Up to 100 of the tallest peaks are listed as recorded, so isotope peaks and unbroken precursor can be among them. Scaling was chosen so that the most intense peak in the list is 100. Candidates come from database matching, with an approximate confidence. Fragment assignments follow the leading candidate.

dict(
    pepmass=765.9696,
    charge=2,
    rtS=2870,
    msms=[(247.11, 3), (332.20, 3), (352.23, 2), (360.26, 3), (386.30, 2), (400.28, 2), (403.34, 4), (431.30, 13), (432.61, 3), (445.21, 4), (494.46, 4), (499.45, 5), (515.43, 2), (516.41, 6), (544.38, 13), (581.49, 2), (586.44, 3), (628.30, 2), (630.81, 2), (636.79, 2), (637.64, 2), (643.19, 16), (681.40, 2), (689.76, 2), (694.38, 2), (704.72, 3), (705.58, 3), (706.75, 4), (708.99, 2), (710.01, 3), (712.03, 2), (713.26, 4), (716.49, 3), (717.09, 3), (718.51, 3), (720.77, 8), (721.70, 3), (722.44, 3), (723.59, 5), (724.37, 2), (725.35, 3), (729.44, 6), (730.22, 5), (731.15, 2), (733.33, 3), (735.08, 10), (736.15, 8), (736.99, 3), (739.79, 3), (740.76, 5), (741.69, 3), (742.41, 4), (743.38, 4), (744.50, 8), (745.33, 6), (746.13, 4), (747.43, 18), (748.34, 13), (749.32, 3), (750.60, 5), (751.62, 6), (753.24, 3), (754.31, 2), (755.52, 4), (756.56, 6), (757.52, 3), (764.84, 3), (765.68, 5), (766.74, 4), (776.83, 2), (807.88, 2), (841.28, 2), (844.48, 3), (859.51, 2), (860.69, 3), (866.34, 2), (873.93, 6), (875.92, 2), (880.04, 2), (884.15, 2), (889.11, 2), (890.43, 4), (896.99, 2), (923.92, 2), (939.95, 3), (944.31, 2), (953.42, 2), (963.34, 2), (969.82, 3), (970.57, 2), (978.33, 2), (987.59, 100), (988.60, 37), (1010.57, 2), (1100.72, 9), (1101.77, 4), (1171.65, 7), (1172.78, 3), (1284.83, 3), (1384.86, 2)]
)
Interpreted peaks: b2 = 247.11, a3 = 332.20, b3 = 360.26, a4 = 403.34, b4 = 431.30, y4-H2O = 499.45, a5 = 516.41, b5 = 544.38, y11++ = 643.19, y12++ = 716.49, y8 = 987.59, y8 M+1 = 988.60, y9 = 1100.72, y9 M+1 = 1101.77, y10 = 1171.65, y10 M+1 = 1172.78, y11 = 1284.83, b12 = 1384.86
Leading candidate: VFIALPPLYKLEK
ID confidence: 99%
Mods: none; Elemental formula: C77H123N15O17; Theoretical neutral mass: 1529.9221 Da; Precursor error: +1.6 ppm; Order not fixed by the main ion series: P6-E12

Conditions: The sample was taken from Staphylococcus aureus. Sample conditions: genotype: wild type; treatment: albumin bait; extract: albumin pull-down. Proteins were digested with trypsin. Fragmentation was carried out by CID, with LTQ Orbitrap Elite as the instrument. Fragment tolerance: 0.5 m/z.